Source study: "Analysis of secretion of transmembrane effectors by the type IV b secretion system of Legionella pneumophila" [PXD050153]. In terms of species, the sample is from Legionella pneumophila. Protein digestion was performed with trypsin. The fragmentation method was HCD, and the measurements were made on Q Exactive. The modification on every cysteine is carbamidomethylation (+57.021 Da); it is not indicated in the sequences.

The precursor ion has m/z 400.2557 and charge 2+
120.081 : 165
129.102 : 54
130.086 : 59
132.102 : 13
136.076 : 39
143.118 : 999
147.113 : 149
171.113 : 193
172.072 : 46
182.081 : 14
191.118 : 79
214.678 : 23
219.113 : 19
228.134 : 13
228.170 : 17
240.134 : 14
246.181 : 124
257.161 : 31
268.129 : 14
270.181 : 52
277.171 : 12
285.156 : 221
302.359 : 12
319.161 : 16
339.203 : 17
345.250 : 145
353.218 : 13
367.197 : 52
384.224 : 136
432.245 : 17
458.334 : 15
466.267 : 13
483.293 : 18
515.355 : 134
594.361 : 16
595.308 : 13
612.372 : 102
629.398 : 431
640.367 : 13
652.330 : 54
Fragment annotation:
  129.102 y1-H2O
  130.086 y1-NH3
  143.118 a2
  147.113 y1
  171.113 b2
  172.072 internal NG
  228.134 internal LN
  228.170 y2-H2O
  246.181 y2
  257.161 a3
  268.129 b3-NH3
  270.181 internal GIV
  285.156 b3
  345.250 y3
  384.224 internal NGIV
  458.334 y4
  515.355 y5
  612.372 y6-NH3
  629.398 y6
Assignment: GLNGIVVK
Certainty: very strong
Calculated monoisotopic mass: 798.4963 Da
Cleavages seen: 6 of 7
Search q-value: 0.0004
Organism: Legionella pneumophila
Measured neutral mass: 798.497 Da